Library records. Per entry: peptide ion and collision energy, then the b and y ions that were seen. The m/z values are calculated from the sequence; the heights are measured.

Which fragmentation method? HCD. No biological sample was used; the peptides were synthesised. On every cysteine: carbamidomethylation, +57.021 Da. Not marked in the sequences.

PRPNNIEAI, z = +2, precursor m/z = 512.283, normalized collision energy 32
MZ=132.102 int=440 id=y1, MZ=203.139 int=430 id=y2, MZ=254.161 int=240 id=b2, MZ=290.154 int=300 id=b5++, MZ=332.182 int=10 id=y3, MZ=346.696 int=170 id=b6++, MZ=411.217 int=270 id=b7++, MZ=446.735 int=60 id=b8++, MZ=465.257 int=70 id=b4, MZ=579.300 int=999 id=b5,
MZ=692.384 int=380 id=b6, MZ=770.404 int=20 id=y7, MZ=821.426 int=909 id=b7, MZ=892.464 int=250 id=b8

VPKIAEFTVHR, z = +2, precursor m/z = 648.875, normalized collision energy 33
MZ=175.119 int=190 id=y1, MZ=197.128 int=160 id=b2, MZ=312.178 int=60 id=y2, MZ=325.223 int=210 id=b3, MZ=411.246 int=40 id=y3, MZ=438.307 int=260 id=b4, MZ=486.767 int=30 id=y8++, MZ=509.345 int=70 id=b5, MZ=512.294 int=100 id=y4, MZ=550.814 int=330 id=y9++,
MZ=599.341 int=999 id=y10++, MZ=638.387 int=30 id=b6, MZ=659.362 int=230 id=y5, MZ=785.456 int=10 id=b7, MZ=788.405 int=260 id=y6, MZ=859.442 int=939 id=y7, MZ=886.503 int=10 id=b8, MZ=972.526 int=669 id=y8, MZ=985.572 int=10 id=b9, MZ=1100.621 int=300 id=y9,
MZ=1197.674 int=50 id=y10

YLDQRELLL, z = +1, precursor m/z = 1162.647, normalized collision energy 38
MZ=277.155 int=190 id=b2, MZ=392.182 int=150 id=b3, MZ=676.341 int=180 id=b5, MZ=771.472 int=999 id=y6, MZ=805.384 int=120 id=b6, MZ=886.499 int=90 id=y7, MZ=1031.552 int=90 id=b8

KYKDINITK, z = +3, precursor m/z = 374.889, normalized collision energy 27
MZ=147.113 int=557 id=y1, MZ=181.126 int=33 id=y3++, MZ=238.147 int=16 id=y4++, MZ=248.160 int=622 id=y2, MZ=268.147 int=66 id=b4++, MZ=292.166 int=180 id=b2, MZ=294.689 int=33 id=y5++, MZ=324.689 int=33 id=b5++, MZ=352.203 int=16 id=y6++, MZ=361.245 int=442 id=y3,
MZ=381.711 int=33 id=b6++, MZ=416.250 int=328 id=y7++, MZ=420.261 int=33 id=b3, MZ=438.253 int=49 id=b7++, MZ=475.287 int=492 id=y4, MZ=488.777 int=115 id=b8++, MZ=497.782 int=999 id=y8++, MZ=535.287 int=98 id=b4, MZ=588.372 int=115 id=y5, MZ=648.372 int=49 id=b5,
MZ=703.398 int=508 id=y6, MZ=762.414 int=82 id=b6, MZ=831.493 int=98 id=y7, MZ=875.499 int=33 id=b7

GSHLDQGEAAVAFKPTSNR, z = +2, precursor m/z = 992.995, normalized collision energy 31
MZ=175.119 int=100 id=y1, MZ=282.120 int=809 id=b3, MZ=289.162 int=40 id=y2, MZ=376.194 int=40 id=y3, MZ=395.204 int=300 id=b4, MZ=477.242 int=40 id=y4, MZ=510.231 int=460 id=b5, MZ=574.294 int=999 id=y5, MZ=638.289 int=220 id=b6, MZ=695.311 int=100 id=b7,
MZ=702.389 int=340 id=y6, MZ=738.384 int=50 id=y14++, MZ=795.897 int=30 id=y15++, MZ=824.353 int=200 id=b8, MZ=849.458 int=220 id=y7, MZ=852.439 int=50 id=y16++, MZ=895.390 int=180 id=b9, MZ=920.495 int=490 id=y8, MZ=920.969 int=200 id=y17++, MZ=964.485 int=30 id=y18++,
MZ=966.428 int=250 id=b10, MZ=1019.563 int=230 id=y9, MZ=1065.496 int=240 id=b11, MZ=1090.600 int=280 id=y10, MZ=1136.533 int=150 id=b12, MZ=1161.637 int=270 id=y11, MZ=1283.601 int=100 id=b13, MZ=1290.680 int=90 id=y12, MZ=1347.702 int=370 id=y13, MZ=1411.696 int=100 id=b14,
MZ=1475.760 int=280 id=y14, MZ=1590.787 int=360 id=y15, MZ=1703.871 int=130 id=y16

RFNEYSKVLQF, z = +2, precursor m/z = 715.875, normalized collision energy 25
MZ=166.086 int=130 id=y1, MZ=294.145 int=609 id=y2, MZ=407.229 int=280 id=y3, MZ=463.230 int=60 id=b7++, MZ=506.297 int=40 id=y4, MZ=512.764 int=320 id=b8++, MZ=547.262 int=190 id=b4, MZ=569.306 int=420 id=b9++, MZ=633.336 int=809 id=b10++, MZ=710.326 int=410 id=b5,
MZ=721.424 int=50 id=y6, MZ=797.358 int=330 id=b6, MZ=884.488 int=50 id=y7, MZ=925.453 int=470 id=b7, MZ=1024.521 int=829 id=b8, MZ=1137.605 int=999 id=b9

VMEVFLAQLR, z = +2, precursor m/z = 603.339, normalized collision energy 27
MZ=175.119 int=80 id=y1, MZ=231.116 int=450 id=b2, MZ=288.203 int=90 id=y2, MZ=360.159 int=609 id=b3, MZ=374.229 int=20 id=y6++, MZ=416.262 int=120 id=y3, MZ=459.227 int=100 id=b4, MZ=487.299 int=450 id=y4, MZ=553.805 int=50 id=y9++, MZ=600.383 int=420 id=y5,
MZ=606.296 int=40 id=b5, MZ=719.380 int=20 id=b6, MZ=747.451 int=999 id=y6, MZ=790.417 int=20 id=b7, MZ=846.520 int=460 id=y7, MZ=975.562 int=799 id=y8, MZ=1106.603 int=90 id=y9

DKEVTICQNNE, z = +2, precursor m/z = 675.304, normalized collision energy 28
MZ=148.060 int=170 id=y1, MZ=244.129 int=280 id=b2, MZ=262.103 int=350 id=y2, MZ=373.172 int=400 id=b3, MZ=376.146 int=260 id=y3, MZ=423.705 int=20 id=b7++, MZ=472.240 int=999 id=b4, MZ=504.205 int=200 id=y4, MZ=544.756 int=60 id=b9++, MZ=573.288 int=350 id=b5,
MZ=601.777 int=80 id=b10++, MZ=664.236 int=719 id=y5, MZ=686.372 int=709 id=b6, MZ=777.320 int=70 id=y6, MZ=846.403 int=140 id=b7, MZ=878.367 int=130 id=y7, MZ=974.461 int=140 id=b8, MZ=977.436 int=10 id=y8, MZ=1088.504 int=120 id=b9, MZ=1202.547 int=30 id=b10

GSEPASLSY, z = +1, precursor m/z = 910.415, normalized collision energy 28
MZ=145.061 int=10 id=b2, MZ=182.081 int=20 id=y1, MZ=269.113 int=170 id=y2, MZ=274.103 int=50 id=b3, MZ=371.156 int=60 id=b4, MZ=382.197 int=10 id=y3, MZ=442.193 int=130 id=b5, MZ=469.229 int=60 id=y4, MZ=529.225 int=200 id=b6, MZ=540.266 int=10 id=y5,
MZ=637.319 int=999 id=y6, MZ=642.309 int=420 id=b7, MZ=729.341 int=180 id=b8, MZ=766.362 int=40 id=y7

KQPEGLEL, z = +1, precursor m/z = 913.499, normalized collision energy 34
MZ=257.161 int=70 id=b2, MZ=261.145 int=60 id=y2, MZ=354.214 int=10 id=b3, MZ=374.229 int=20 id=y3, MZ=431.250 int=30 id=y4, MZ=483.256 int=50 id=b4, MZ=540.278 int=20 id=b5, MZ=560.293 int=20 id=y5, MZ=653.362 int=60 id=b6, MZ=657.345 int=999 id=y6,
MZ=782.404 int=70 id=b7, MZ=785.404 int=20 id=y7

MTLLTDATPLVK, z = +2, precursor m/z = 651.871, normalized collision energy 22
MZ=147.113 int=70 id=y1, MZ=233.095 int=240 id=b2, MZ=246.181 int=20 id=y2, MZ=346.180 int=350 id=b3, MZ=422.742 int=20 id=y8++, MZ=456.318 int=230 id=y4, MZ=459.264 int=260 id=b4, MZ=479.284 int=20 id=y9++, MZ=535.826 int=160 id=y10++, MZ=557.366 int=110 id=y5,
MZ=560.311 int=100 id=b5, MZ=586.350 int=60 id=y11++, MZ=628.403 int=130 id=y6, MZ=675.338 int=40 id=b6, MZ=743.430 int=360 id=y7, MZ=746.375 int=30 id=b7, MZ=844.477 int=999 id=y8, MZ=847.423 int=50 id=b8, MZ=957.562 int=400 id=y9, MZ=1070.646 int=250 id=y10,
MZ=1156.628 int=30 id=b11, MZ=1171.693 int=50 id=y11

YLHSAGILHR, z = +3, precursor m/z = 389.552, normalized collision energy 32
MZ=156.593 int=180 id=y2++, MZ=175.119 int=759 id=y1, MZ=213.135 int=220 id=y3++, MZ=269.677 int=30 id=y4++, MZ=298.187 int=60 id=y5++, MZ=312.178 int=999 id=y2, MZ=333.706 int=30 id=y6++, MZ=377.222 int=60 id=y7++, MZ=414.214 int=190 id=b3, MZ=425.262 int=919 id=y3,
MZ=428.240 int=20 id=b8++, MZ=445.751 int=190 id=y8++, MZ=501.246 int=60 id=b4, MZ=538.346 int=80 id=y4, MZ=572.283 int=30 id=b5, MZ=595.367 int=280 id=y5, MZ=629.304 int=290 id=b6, MZ=666.405 int=300 id=y6, MZ=742.388 int=50 id=b7, MZ=753.437 int=559 id=y7